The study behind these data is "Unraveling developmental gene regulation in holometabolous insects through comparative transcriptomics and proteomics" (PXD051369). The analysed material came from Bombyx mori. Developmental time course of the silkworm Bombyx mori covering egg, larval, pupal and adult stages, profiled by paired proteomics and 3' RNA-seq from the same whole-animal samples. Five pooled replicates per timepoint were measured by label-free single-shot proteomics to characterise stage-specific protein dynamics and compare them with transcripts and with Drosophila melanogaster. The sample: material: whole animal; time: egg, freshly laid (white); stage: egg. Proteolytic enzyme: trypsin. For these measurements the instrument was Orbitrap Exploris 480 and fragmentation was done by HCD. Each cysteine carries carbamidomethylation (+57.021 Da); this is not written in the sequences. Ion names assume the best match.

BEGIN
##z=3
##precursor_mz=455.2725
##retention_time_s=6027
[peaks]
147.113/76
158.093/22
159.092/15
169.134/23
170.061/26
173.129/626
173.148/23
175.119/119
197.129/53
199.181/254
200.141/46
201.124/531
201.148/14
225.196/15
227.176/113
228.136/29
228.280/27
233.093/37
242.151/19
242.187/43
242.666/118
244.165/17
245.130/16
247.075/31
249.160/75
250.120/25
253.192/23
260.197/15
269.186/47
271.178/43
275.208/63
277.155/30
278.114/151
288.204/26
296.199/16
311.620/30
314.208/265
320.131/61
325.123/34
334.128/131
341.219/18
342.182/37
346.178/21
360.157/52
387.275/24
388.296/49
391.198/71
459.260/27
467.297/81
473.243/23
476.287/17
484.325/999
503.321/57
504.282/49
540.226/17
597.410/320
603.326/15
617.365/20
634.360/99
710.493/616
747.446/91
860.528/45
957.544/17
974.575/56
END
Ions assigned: y1 at 147.113, y2 at 275.208, y3 at 388.296, y4 at 503.321, y5 at 634.360, y6 at 747.446, y7 at 860.528, y8 at 974.575, b2 at 227.176, b4 at 504.282, b5 at 617.365, y8-17 at 957.544, a2 at 199.181, a4 at 476.287
Possible peptides:
- ILYNILMDLKK | 0.99
PTMs: none | Molecular formula: C64H110N14O16S | Precursor error: +0.9 ppm | Share of listed intensity explained: 16% | Bonds covered: 9 of 10 | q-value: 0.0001 | Source protein: DICER-2 (Dicer-2, D7UT11) | Observed mass: 1362.796 Da | Order not fixed by the main ion series: none